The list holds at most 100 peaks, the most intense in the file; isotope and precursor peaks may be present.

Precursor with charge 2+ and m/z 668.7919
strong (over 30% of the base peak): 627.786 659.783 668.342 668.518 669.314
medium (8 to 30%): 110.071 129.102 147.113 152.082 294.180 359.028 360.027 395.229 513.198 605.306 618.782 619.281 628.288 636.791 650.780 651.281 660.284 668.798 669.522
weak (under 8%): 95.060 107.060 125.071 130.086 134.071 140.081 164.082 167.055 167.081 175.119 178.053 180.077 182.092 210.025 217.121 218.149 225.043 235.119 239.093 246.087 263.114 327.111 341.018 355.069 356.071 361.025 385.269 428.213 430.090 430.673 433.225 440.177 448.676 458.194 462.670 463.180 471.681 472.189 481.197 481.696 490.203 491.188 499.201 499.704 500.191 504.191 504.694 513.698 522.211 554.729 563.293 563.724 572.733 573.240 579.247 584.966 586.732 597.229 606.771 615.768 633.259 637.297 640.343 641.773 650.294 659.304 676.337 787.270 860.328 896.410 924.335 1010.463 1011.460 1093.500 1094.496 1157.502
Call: (+42.01)-HM(+15.99)NGYGSHTFK
Reliability: strong
Molecular formula: C58H81N17O18S; Calculated mass: 1335.5666 Da; Intensity explained: 31%; Bond coverage: 7 of 10; Residues whose order the peaks leave open: G4-Y5, G6-H8
Fragment assignments: 110.071 (Imm-H), 129.102 (y1-H2O), 130.086 (y1-NH3), 147.113 (y1), 152.082 (a1), 180.077 (b1), 263.114 (b2-CH4SO), 294.180 (y2), 327.111 (b2), 395.229 (y3), 462.670 (b8-H2O²⁺), 471.681 (b8²⁺), 513.198 (b9-H2O²⁺), 513.698 (b9-H2O²⁺ 13C), 522.211 (b9²⁺), 579.247 (y10²⁺), 586.732 (b10-H2O²⁺), 636.791 (prec-CH4SO²⁺), 637.297 (prec-CH4SO²⁺ 13C), 659.304 (y6-NH3), 659.783 (prec-H2O²⁺), 660.284 (prec-H2O²⁺ 13C), 676.337 (y6), 787.270 (b7-H2O), 896.410 (y8), 924.335 (b8-H2O), 1010.463 (y9), 1011.460 (y9 13C), 1093.500 (y10-CH4SO), 1094.496 (y10-CH4SO 13C), 1157.502 (y10)

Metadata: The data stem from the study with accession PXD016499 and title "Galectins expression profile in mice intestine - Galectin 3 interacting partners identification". Origin (species): Mus musculus. The study asks whether glycolipid- and galectin-driven (GL-Lect) endocytosis operates in mouse intestinal enterocytes. Galectins in jejunum enterocyte lysates were enriched with lactose beads and identified by MS. His-tagged galectin-3 bound to jejunum (versus PBS alone) was pulled down with Ni-NTA to identify its binding partners. Sample conditions: strain: C57BL/6; material: jejunum enterocytes. The sample was digested using trypsin. The spectra were recorded with HCD fragmentation.